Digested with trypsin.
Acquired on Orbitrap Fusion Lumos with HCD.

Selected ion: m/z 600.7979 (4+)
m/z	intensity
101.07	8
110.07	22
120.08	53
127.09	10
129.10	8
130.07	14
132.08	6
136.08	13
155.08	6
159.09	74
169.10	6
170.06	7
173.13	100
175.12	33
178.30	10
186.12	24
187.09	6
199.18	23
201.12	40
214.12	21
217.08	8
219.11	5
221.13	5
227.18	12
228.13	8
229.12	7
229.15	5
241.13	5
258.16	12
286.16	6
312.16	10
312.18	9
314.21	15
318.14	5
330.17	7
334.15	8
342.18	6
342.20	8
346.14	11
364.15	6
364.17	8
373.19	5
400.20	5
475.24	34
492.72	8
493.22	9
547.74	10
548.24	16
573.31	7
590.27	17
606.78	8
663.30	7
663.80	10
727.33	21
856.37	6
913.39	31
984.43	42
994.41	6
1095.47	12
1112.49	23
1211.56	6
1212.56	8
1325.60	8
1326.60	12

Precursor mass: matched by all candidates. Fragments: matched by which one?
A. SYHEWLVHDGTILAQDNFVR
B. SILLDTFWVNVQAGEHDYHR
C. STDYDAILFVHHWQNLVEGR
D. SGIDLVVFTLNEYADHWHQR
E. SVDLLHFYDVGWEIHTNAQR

B = SILLDTFWVNVQAGEHDYHR. Matches (b and y ions) = 3 for A, 16 for B, 1 for C, 2 for D and 1 for E.

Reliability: confident
Peak labels: 175.12 (y1 +R); 312.18 (y2 +H); 475.24 (y3 +Y); 590.27 (y4 +D); 727.33 (y5 +H); 364.17 (y5++); 856.37 (y6 +E); 913.39 (y7 +G); 984.43 (y8 +A); 492.72 (y8++); 1112.49 (y9 +Q); 1211.56 (y10 +V); 1325.60 (y11 +N); 663.30 (y11++); 201.12 (b2 +SI); 314.21 (b3 +L); 1095.47 (y9-NH3); 547.74 (y9-H2O++); 548.24 (y9-NH3++); 173.13 (a2); 186.12 (internal-VN-CO); 199.18 (internal-IL-CO); 214.12 (internal-VN); 217.08 (internal-DT); 227.18 (internal-IL); 228.13 (internal-VQ); 229.12 (internal-LD); 258.16 (internal-WV-CO); 286.16 (internal-WV); 312.16 (internal-LDT-H2O); 330.17 (internal-LDT); 334.15 (internal-FW); 342.18 (internal-NVQ); 342.20 (internal-LLD); 346.14 (internal-DTF-H2O); 364.15 (internal-DTF); 400.20 (internal-WVN); 101.07 (Q immonium); 110.07 (H immonium); 120.08 (F immonium); 136.08 (Y immonium); 159.09 (W immonium); 493.22 (y8++ 13C); 663.80 (y11++ 13C); 1212.56 (y10 13C); 1326.60 (y11 13C)